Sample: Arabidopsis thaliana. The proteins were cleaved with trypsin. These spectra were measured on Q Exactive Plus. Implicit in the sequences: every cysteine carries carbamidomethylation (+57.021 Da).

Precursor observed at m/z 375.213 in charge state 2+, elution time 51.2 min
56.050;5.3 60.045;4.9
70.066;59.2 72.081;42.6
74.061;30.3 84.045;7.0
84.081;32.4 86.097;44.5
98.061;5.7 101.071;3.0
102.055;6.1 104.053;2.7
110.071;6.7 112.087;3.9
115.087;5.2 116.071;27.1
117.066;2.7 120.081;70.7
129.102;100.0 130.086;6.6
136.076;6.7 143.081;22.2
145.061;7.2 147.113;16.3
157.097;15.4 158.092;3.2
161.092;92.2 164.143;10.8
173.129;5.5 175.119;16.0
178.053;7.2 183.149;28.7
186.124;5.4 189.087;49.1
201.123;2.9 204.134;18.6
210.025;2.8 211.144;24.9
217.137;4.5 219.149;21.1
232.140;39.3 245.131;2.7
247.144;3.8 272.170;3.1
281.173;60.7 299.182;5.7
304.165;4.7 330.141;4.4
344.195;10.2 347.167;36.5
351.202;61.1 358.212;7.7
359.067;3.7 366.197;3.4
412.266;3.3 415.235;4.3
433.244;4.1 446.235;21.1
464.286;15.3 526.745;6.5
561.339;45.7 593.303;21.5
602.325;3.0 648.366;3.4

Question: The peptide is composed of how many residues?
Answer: Peptide length = 7 residues.

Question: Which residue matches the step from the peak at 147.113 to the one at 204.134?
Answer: For a gap of 57.021, the match is glycine (G), with residue mass 57.021.

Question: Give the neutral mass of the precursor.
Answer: 748.411 Da, obtained as 2 × (m/z − 1.00728).

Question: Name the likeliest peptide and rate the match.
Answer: TSPIFGK, near certain

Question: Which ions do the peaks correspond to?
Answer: y1+ +K = 147.113 | y2+ +G = 204.134 | y3+ +F = 351.202 | y4+ +I = 464.286 | y5+ +P = 561.339 | y5++ = 281.173 | y6+ +S = 648.366 | b2+ +TS = 189.087 | y1-H2O+ = 129.102 | y1-NH3+ = 130.086 | y2-H2O+ = 186.124 | a1+ = 74.061 | a2+ = 161.092 | internal-PI-CO = 183.149 | internal-PI = 211.144 | internal-PIF = 358.212 | internal-PIFG = 415.235 | S immonium = 60.045 | P immonium = 70.066 | K-NH3 immonium = 84.081 | L/I immonium = 86.097 | F immonium = 120.081

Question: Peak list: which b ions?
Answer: b2.

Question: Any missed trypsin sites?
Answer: Missed cleavages: none.

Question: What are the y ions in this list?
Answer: y1, y2, y3, y4, y5 and y6.

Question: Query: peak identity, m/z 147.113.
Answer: What appears at m/z 147.113 is y1+, namely the last residue (K), charge 1+.